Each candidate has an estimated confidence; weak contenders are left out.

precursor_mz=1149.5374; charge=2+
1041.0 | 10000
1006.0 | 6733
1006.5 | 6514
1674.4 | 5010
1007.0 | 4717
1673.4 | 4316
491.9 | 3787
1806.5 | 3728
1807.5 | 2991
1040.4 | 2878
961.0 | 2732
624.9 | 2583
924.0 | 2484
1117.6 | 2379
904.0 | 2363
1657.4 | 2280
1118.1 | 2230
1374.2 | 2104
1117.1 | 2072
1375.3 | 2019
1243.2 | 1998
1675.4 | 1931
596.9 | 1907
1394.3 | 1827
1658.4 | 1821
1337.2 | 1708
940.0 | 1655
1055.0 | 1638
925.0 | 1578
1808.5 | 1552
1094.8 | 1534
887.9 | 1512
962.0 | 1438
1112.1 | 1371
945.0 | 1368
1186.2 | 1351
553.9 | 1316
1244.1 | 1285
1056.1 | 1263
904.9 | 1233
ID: (+229.16)-GPP(+15.99)GAP(+15.99)GEMGPQGP(+15.99)P(+15.99)GEP(+15.99)GFR - 25%; else (+229.16)-GPP(+15.99)GAP(+15.99)GEMGP(+15.99)QGPP(+15.99)GEP(+15.99)GFR - 10%; else none of these - 65%
Observed mass: 2297.060 Da
Ion assignments for the first candidate: y4 = 491.9, b4 = 553.9, a5 = 596.9, b5 = 624.9, y8 = 904.0, y8 M+1 = 904.9, b8 = 924.0, b8 M+1 = 925.0, y9 = 961.0, y9 M+1 = 962.0, y20^2+ = 1006.0, b9 = 1055.0, b9 M+1 = 1056.1, b10 = 1112.1, y11 = 1186.2, y12 = 1243.2, y12 M+1 = 1244.1, b12 = 1337.2, y13 = 1374.2, y13 M+1 = 1375.3, b13 = 1394.3, y16 = 1673.4, y16 M+1 = 1674.4, b17 = 1806.5, b17 M+1 = 1807.5

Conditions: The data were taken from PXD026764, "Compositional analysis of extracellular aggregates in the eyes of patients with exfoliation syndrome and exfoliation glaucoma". Sample organism: Homo sapiens. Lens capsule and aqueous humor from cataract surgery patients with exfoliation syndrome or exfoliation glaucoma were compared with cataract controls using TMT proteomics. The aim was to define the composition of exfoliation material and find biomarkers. Recorded for this sample: material: lens capsule; fraction: 17% acetonitrile elution step. The digesting enzyme was trypsin. MS/MS on Orbitrap Fusion, fragmentation by CID. Low-resolution MS/MS; allow 0.5 m/z on fragment masses.